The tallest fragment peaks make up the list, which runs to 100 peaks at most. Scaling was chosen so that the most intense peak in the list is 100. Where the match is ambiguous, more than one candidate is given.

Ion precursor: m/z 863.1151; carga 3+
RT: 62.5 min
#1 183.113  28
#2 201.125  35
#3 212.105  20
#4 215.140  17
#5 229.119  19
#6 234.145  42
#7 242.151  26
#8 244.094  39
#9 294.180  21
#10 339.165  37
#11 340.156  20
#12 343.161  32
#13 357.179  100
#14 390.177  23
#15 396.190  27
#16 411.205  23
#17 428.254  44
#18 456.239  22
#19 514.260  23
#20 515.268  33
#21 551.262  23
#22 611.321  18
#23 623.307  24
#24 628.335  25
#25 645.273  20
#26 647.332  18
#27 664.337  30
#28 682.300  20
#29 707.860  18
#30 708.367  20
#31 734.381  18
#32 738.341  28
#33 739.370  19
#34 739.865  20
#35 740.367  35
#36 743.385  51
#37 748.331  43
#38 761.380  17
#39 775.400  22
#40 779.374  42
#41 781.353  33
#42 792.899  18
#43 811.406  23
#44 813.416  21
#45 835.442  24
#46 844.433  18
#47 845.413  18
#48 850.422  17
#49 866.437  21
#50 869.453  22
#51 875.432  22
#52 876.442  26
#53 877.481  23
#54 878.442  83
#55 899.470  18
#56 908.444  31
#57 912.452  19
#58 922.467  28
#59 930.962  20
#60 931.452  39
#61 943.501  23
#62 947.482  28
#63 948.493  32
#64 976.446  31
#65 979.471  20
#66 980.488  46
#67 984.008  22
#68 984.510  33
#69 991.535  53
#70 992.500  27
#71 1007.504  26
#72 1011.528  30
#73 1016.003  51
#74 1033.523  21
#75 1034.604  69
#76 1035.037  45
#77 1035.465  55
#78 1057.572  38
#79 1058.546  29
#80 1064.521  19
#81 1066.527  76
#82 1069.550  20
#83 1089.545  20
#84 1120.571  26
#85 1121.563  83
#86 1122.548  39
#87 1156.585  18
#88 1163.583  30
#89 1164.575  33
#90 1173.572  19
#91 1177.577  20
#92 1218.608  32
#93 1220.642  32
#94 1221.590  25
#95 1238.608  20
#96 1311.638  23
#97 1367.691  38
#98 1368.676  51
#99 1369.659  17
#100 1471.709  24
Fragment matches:
234.145: y2
623.307: y5
738.341: y6
908.444: y8
1007.504: y9
1064.521: y10
1121.563: y11
1220.642: y12
707.860: y13++
1471.709: y14
792.899: y15++
866.437: y16++
930.962: y17++
980.488: y18++
1016.003: y19++
1066.527: y20++
1173.572: y22++
242.151: b3
357.179: b4
456.239: b5
628.335: b7
1367.691: b13
1177.577: b23++
844.433: y8-CH4SO
943.501: y9-CH4SO
948.493: y18-CH4SO++
984.008: y19-CH4SO++
1164.575: y22-H2O++
339.165: b4-H2O
244.094: GAD internal
343.161: GADV internal
708.367: y13++ iso1
984.510: y19-CH4SO++ iso1
Shortlist:
- LGADVTAVEFLGH[Carbamidomethyl]VGGVGIDM[Oxidation]EISK	85%
Mods: carbamidomethylation on H13 and oxidation on M21; Precursor error: +9.1 ppm; Intensity explained: 36%; Bonds covered: 18 of 24; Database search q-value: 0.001; Protein: Dihydrolipoyl dehydrogenase, mitochondrial (DLD, P09622); Taxon: Homo sapiens; Measured neutral mass: 2586.323 Da; Order not fixed by the main ion series: L1-A3, G18-I19, M21-I23, S24-K25

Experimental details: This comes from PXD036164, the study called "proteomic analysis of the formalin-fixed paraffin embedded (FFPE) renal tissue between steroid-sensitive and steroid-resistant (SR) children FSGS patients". Sample origin: Homo sapiens. Conditions of this sample: material: kidney biopsy, formalin-fixed paraffin-embedded; clinical group: focal segmental glomerulosclerosis (children). enzyme=trypsin. Instrument and fragmentation method: Q Exactive HF, HCD.